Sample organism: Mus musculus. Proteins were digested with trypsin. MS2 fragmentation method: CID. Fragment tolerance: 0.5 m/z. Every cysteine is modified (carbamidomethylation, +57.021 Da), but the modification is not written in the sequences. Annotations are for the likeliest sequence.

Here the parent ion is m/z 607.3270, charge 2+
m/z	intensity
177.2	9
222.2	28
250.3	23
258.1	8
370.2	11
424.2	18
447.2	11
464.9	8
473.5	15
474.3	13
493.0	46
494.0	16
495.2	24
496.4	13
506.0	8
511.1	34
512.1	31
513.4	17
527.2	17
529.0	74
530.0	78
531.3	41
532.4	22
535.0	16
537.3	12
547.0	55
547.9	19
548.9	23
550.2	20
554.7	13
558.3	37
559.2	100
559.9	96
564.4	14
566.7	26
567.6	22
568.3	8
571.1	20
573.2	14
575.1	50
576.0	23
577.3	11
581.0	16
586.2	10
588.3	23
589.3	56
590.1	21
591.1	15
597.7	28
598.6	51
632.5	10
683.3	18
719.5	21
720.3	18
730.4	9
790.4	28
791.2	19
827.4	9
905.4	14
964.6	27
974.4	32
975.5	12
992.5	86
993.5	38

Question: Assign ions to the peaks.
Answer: 222.2 b2; 250.3 y2; 424.2 b4; 495.2 b5; 531.3 y5; 598.6 p-H2O(2+); 632.5 y6; 683.3 b7; 719.5 y7; 790.4 y8; 905.4 y9; 992.5 y10; 993.5 y10 13C

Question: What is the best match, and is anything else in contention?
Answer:
- SK(+6)SDASTPPSPK(+6) - 99%

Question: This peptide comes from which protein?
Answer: Calnexin (Canx, P35564), residues 47 to 58.

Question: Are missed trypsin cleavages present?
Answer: No site was missed.